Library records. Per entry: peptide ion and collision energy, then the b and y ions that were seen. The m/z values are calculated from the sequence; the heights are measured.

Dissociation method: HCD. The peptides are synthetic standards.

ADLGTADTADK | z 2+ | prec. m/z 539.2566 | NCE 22
147.113 ... 1600 "y1" | 187.071 ... 5298 "b2" | 262.140 ... 1100 "y2" |
300.155 ... 5801 "b3" | 357.177 ... 2300 "b4" | 434.225 ... 1300 "y4" |
446.225 ... 3899 "y9++" | 458.225 ... 2900 "b5" | 529.262 ... 3401 "b6" |
549.251 ... 3101 "y5" | 620.289 ... 6001 "y6" | 721.336 ... 4500 "y7" |
778.358 ... 10000 "y8" | 816.373 ... 1200 "b9" | 891.442 ... 2400 "y9" |
931.400 ... 700 "b10"

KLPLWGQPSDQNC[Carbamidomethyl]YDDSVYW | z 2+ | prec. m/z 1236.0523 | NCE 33
205.097 ... 4800 "y1" | 242.186 ... 2000 "b2" | 339.239 ... 200 "b3" |
368.160 ... 10000 "y2" | 452.323 ... 1500 "b4" | 625.830 ... 100 "b11++" |
638.402 ... 1801 "b5" | 682.852 ... 300 "b12++" | 762.867 ... 800 "b13++" |
823.482 ... 5801 "b7" | 844.398 ... 400 "b14++" | 901.912 ... 300 "b15++" |
920.535 ... 200 "b8" | 959.425 ... 200 "b16++" | 1002.941 ... 400 "b17++" |
1007.567 ... 400 "b9" | 1122.594 ... 800 "b10" | 1250.653 ... 400 "b11" |
1364.696 ... 400 "b12" | 1524.726 ... 100 "b13"

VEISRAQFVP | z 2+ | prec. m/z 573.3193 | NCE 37
116.071 ... 10000 "y1" | 215.139 ... 700 "y2" | 229.118 ... 3101 "b2" |
342.202 ... 200 "b3" | 392.719 ... 600 "b7++" | 466.253 ... 100 "b8++" |
585.336 ... 500 "b5" | 656.373 ... 400 "b6" | 784.431 ... 3799 "b7" |
804.436 ... 700 "y7" | 917.520 ... 1200 "y8" | 931.500 ... 5298 "b8" |
1030.568 ... 1600 "b9" | 1046.563 ... 300 "y9"

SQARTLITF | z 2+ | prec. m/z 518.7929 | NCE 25
166.086 ... 3401 "y1" | 216.098 ... 700 "b2" | 267.134 ... 7402 "y2" |
329.188 ... 500 "b6++" | 380.218 ... 300 "y3" | 385.730 ... 600 "b7++" |
436.253 ... 2100 "b8++" | 443.236 ... 200 "b4" | 544.284 ... 200 "b5" |
657.368 ... 2400 "b6" | 750.451 ... 200 "y6" | 770.452 ... 10000 "b7" |
821.488 ... 1200 "y7" | 871.500 ... 3501 "b8"

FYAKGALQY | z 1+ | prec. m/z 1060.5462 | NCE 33
310.140 ... 1000 "y2" | 311.139 ... 9902 "b2" | 382.176 ... 4099 "b3" |
423.224 ... 400 "y3" | 510.271 ... 1300 "b4" | 567.293 ... 4900 "b5" |
638.330 ... 10000 "b6" | 679.377 ... 6401 "y6" | 750.414 ... 3000 "y7" |
751.414 ... 6099 "b7" | 879.472 ... 2600 "b8" | 913.478 ... 600 "y8"

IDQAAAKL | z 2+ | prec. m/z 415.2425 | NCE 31
132.102 ... 1500 "y1" | 201.639 ... 500 "y4++" | 229.118 ... 4099 "b2" |
260.197 ... 8599 "y2" | 331.234 ... 4399 "y3" | 357.177 ... 1500 "b3" |
402.271 ... 4700 "y4" | 473.308 ... 4900 "y5" | 601.367 ... 3201 "y6" |
698.383 ... 700 "b7" | 716.394 ... 10000 "y7"

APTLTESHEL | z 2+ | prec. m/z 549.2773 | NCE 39
132.102 ... 1600 "y1" | 169.097 ... 10000 "b2" | 261.145 ... 400 "y2" |
270.145 ... 5298 "b3" | 383.229 ... 600 "b4" | 398.203 ... 9902 "y3" |
485.235 ... 6802 "y4" | 513.759 ... 1100 "y9++" | 614.278 ... 2700 "y5" |
715.326 ... 7700 "y6" | 828.410 ... 4199 "y7" | 929.457 ... 6099 "y8"

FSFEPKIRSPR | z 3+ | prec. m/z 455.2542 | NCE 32
175.119 ... 600 "y1" | 235.108 ... 1700 "b2" | 272.172 ... 300 "y2" |
359.204 ... 300 "y3" | 427.272 ... 8101 "y7++" | 491.793 ... 2200 "y8++" |
565.327 ... 7300 "y9++" | 608.844 ... 10000 "y10++" | 628.389 ... 100 "y5" |
853.537 ... 300 "y7"

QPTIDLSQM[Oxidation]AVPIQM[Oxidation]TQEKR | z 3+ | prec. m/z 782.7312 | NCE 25
175.119 ... 333 "y1" | 303.214 ... 333 "y2" | 468.732 ... 333 "y7++" |
573.800 ... 9331 "y9++" | 623.335 ... 1666 "y10++" | 658.853 ... 1000 "y11++" |
732.371 ... 1666 "y12++" | 755.393 ... 4167 "b7" | 796.400 ... 2000 "y13++" |
808.398 ... 1166 "y6" | 839.916 ... 6499 "y14++" | 896.458 ... 4666 "y15++" |
936.457 ... 1166 "y7" | 953.972 ... 9502 "y16++" | 1010.514 ... 833 "y17++" |
1061.038 ... 1166 "y18++" | 1101.525 ... 333 "b10" | 1146.594 ... 10000 "y9"

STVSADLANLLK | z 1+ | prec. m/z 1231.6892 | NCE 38
147.113 ... 4897 "y1" | 189.087 ... 4695 "b2" | 260.197 ... 8774 "y2" |
288.155 ... 4695 "b3" | 373.281 ... 3062 "y3" | 375.187 ... 4695 "b4" |
487.324 ... 5713 "y4" | 558.361 ... 4490 "y5" | 561.251 ... 10000 "b6" |
671.445 ... 2654 "y6" | 674.336 ... 2449 "b7" | 745.373 ... 3062 "b8" |
972.500 ... 1632 "b10"

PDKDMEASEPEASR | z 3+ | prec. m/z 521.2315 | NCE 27
175.119 ... 100 "y1" | 213.087 ... 200 "b2" | 262.151 ... 200 "y2" |
280.145 ... 6699 "y5++" | 333.188 ... 800 "y3" | 341.182 ... 200 "b3" |
358.650 ... 200 "b6++" | 394.168 ... 700 "b7++" | 437.684 ... 600 "b8++" |
456.209 ... 200 "b4" | 462.231 ... 900 "y4" | 502.205 ... 1500 "b9++" |
550.732 ... 100 "b10++" | 559.283 ... 10000 "y5" | 587.249 ... 200 "b5" |
675.304 ... 100 "y12++" | 688.326 ... 700 "y6" | 716.292 ... 500 "b6" |
732.817 ... 200 "y13++" | 775.358 ... 900 "y7" | 787.329 ... 700 "b7" |
846.395 ... 300 "y8" | 874.361 ... 600 "b8" | 1003.404 ... 1000 "b9"

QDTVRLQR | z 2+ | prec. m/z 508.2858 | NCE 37
175.119 ... 4399 "y1" | 244.093 ... 800 "b2" | 286.685 ... 100 "y4++" |
303.178 ... 1000 "y2" | 336.219 ... 500 "y5++" | 345.140 ... 300 "b3" |
386.743 ... 10000 "y6++" | 416.262 ... 2300 "y3" | 421.230 ... 300 "b7++" |
444.257 ... 500 "y7++" | 600.310 ... 600 "b5" | 713.394 ... 700 "b6" |
841.453 ... 1200 "b7"

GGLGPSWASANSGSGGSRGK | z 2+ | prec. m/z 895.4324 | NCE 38
228.134 ... 700 "b3" | 285.156 ... 1000 "b4" | 360.235 ... 200 "y3" |
469.241 ... 600 "b6" | 504.289 ... 200 "y5" | 532.758 ... 200 "y12++" |
561.310 ... 1100 "y6" | 648.342 ... 900 "y7" | 661.316 ... 300 "y14++" |
705.364 ... 2000 "y8" | 753.358 ... 600 "y16++" | 781.869 ... 1100 "y17++" |
792.396 ... 2300 "y9" | 906.439 ... 3501 "y10" | 977.476 ... 3401 "y11" |
1064.508 ... 10000 "y12" | 1135.545 ... 8599 "y13" | 1321.624 ... 2800 "y14" |
1408.656 ... 1100 "y15" | 1505.709 ... 800 "y16" | 1562.731 ... 200 "y17"

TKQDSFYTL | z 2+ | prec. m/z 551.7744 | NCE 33
132.102 ... 5298 "y1" | 230.150 ... 2300 "b2" | 233.150 ... 10000 "y2" |
237.121 ... 1300 "b4++" | 354.172 ... 100 "b6++" | 358.208 ... 1100 "b3" |
396.213 ... 300 "y3" | 435.703 ... 200 "b7++" | 473.235 ... 1300 "b4" |
486.227 ... 400 "b8++" | 560.267 ... 800 "b5" | 707.336 ... 3301 "b6" |
870.399 ... 1899 "b7" | 971.447 ... 500 "b8"